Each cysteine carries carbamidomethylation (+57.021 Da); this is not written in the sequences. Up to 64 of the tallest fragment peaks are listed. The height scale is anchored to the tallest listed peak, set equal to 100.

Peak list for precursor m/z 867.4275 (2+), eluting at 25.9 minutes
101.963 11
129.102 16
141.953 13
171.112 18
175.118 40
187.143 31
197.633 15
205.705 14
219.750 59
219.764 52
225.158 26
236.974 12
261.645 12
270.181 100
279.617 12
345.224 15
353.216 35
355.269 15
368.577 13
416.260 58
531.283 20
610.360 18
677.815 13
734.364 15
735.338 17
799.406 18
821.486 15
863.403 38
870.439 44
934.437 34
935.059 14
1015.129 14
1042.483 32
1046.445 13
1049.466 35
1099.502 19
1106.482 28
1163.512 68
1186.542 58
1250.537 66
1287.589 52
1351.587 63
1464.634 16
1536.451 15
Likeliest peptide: IGVLTSGGDAQGM[Oxidation]N[Deamidated]AAVR (prob. 0.95)
Mods: oxidation on M13 and deamidation on N14
Molecular formula: C70H120N22O27S
Calculated monoisotopic mass: 1732.8414 Da
Precursor mass error: -0.5 ppm
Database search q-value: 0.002
Observed mass: 1732.840 Da
Order taken from the database: I1-G2, G12-M13, A16-V17
Interpreted peaks: 175.118 y1, 345.224 y3, 416.260 y4, 531.283 y5, 735.338 y7, 863.403 y8, 934.437 y9, 1049.466 y10, 1106.482 y11, 1163.512 y12, 1250.537 y13, 1351.587 y14, 171.112 b2, 270.181 b3, 799.406 y8-CH4SO, 870.439 y9-CH4SO, 1042.483 y11-CH4SO, 1099.502 y12-CH4SO, 1287.589 y14-CH4SO, 610.360 b7-H2O, 1186.542 b13-NH3

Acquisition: Recorded for this sample: organism: Homo sapiens; material: ancient dental calculus; protein fraction: insoluble (GuHCl). Proteolysis was carried out with trypsin.